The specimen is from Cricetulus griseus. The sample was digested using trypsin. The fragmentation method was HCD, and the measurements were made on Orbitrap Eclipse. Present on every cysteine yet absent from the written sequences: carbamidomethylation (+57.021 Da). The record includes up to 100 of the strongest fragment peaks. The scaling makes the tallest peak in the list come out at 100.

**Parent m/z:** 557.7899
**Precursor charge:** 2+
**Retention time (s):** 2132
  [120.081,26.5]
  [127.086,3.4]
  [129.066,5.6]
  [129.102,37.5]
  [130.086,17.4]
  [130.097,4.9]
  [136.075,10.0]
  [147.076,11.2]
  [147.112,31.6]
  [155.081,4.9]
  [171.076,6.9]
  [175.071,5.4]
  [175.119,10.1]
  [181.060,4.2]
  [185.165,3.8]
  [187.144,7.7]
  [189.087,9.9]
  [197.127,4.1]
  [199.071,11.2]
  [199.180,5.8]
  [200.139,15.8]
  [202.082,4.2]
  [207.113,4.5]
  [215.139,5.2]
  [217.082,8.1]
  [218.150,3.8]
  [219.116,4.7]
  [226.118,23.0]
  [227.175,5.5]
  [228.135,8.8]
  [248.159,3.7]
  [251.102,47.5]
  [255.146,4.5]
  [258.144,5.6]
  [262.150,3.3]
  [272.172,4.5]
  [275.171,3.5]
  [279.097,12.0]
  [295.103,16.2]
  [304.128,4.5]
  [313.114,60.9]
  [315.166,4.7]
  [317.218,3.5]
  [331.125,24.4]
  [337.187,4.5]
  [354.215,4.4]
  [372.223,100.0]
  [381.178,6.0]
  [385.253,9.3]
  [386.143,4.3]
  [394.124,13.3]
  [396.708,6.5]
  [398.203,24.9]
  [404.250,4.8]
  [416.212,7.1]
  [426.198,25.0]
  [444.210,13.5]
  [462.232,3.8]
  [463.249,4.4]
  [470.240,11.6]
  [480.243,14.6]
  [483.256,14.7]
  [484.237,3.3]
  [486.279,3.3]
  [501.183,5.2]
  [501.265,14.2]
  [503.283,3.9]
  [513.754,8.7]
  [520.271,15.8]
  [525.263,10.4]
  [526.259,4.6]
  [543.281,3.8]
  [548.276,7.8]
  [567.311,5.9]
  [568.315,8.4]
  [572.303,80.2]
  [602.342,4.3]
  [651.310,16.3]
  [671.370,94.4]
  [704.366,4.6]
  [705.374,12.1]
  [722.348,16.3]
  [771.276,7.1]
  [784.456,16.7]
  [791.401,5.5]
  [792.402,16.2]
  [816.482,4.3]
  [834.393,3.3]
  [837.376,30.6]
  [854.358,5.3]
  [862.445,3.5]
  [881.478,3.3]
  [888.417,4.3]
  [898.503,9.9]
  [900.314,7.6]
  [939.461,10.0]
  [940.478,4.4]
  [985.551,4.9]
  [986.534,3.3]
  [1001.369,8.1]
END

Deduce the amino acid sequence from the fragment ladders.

Given a precursor m/z of 557.7899 and a charge of 2+, the neutral mass equals 1113.565 Da.

From the C-terminus, the y series, with water plus one proton (19.018) as its origin:
y1 147.112: +128.094 = K
y2 275.171: +128.059 = Q
y3 372.223: +97.052 = P
y4 501.265: +129.042 = E
y5 572.303: +71.038 = A
y6 671.370: +99.067 = V
y7 784.456: +113.086 = L/I
y8 898.503: +114.047 = N
Final y -> MH+: 216.07 = a gap that fits D + T, or E + S (order open)

b series, reading in from the N-terminus, initial value a proton (1.007):
b2 217.082: +216.075 = a gap that fits D + T, or E + S (order open)
b3 331.125: +114.043 = N
b4 444.210: +113.085 = L/I
b5 543.281: +99.071 = V

Combined: [216.075]NLVAEPQK. These steps give only the mass of each gap. Each L may be isoleucine.

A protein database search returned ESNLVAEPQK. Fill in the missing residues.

216.075 = ES (calculated 216.075)
Whole peptide: calculated 1113.567 Da, measured 1113.565.

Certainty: 0.99
Fragment matches: 147.11 = y1, 275.17 = y2, 372.22 = y3, 501.27 = y4, 572.30 = y5, 671.37 = y6, 784.46 = y7, 898.50 = y8, 217.08 = b2, 331.13 = b3, 444.21 = b4, 543.28 = b5, 129.10 = y1-H2O, 130.09 = y1-NH3, 258.14 = y2-NH3, 354.22 = y3-H2O, 483.26 = y4-H2O, 484.24 = y4-NH3, 881.48 = y8-NH3, 199.07 = b2-H2O, 313.11 = b3-H2O, 426.20 = b4-H2O, 525.26 = b5-H2O, 189.09 = a2, 416.21 = a4, 200.14 = int(NL-CO), 202.08 = int(SN), 226.12 = int(PQ), 228.14 = int(NL), 315.17 = int(SNL)
Probable second peptide in the scan: SSFSHYSGLK, charge 2, m/z 556.77; its peaks: 175.07 = b2, 317.22 = y3, 404.25 = y4, 567.31 = y5, 791.40 = y7